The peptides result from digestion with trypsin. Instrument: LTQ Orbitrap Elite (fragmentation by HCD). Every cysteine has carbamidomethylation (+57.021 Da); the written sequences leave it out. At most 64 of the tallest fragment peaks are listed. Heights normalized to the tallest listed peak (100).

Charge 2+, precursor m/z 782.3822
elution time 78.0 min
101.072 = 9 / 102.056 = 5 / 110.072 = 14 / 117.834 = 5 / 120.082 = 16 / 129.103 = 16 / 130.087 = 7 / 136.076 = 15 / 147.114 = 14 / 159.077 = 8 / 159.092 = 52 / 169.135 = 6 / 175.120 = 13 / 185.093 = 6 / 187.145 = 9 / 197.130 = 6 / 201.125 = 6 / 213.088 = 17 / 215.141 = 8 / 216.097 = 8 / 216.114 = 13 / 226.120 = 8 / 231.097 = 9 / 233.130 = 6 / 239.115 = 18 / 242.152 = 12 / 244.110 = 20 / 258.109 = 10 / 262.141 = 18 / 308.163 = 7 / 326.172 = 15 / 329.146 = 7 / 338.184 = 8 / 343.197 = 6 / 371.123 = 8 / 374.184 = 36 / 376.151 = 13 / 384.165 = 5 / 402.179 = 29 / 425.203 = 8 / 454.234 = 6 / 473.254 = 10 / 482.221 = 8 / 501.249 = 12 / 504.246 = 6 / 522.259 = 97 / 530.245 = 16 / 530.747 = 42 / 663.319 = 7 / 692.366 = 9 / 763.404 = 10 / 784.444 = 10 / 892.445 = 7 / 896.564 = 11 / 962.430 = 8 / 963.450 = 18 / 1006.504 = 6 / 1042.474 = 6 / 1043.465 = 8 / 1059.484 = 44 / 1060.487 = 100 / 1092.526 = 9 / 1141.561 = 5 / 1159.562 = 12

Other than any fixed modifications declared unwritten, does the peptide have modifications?
The answer is no.

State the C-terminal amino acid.
Lysine [K].

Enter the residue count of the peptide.
Its length is 14 residues.

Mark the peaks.
m/z 101.072: Q immonium
m/z 102.056: a1
m/z 129.103: y1-H2O
m/z 130.087: y1-NH3
m/z 136.076: Y immonium
m/z 147.114: y1
m/z 213.088: b2-H2O
m/z 231.097: b2
m/z 242.152: internal AGI
m/z 258.109: internal EAG
m/z 262.141: y2
m/z 326.172: b3-H2O
m/z 329.146: internal QEA
m/z 343.197: internal TLQ
m/z 376.151: internal PYD
m/z 425.203: y3
m/z 454.234: b4-H2O
m/z 504.246: y4-H2O
m/z 522.259: y4
m/z 692.366: y6
m/z 763.404: y7
m/z 892.445: y8
m/z 1092.526: y10

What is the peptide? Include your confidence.
ETLQEAEAGIPYDK (confidence 99%)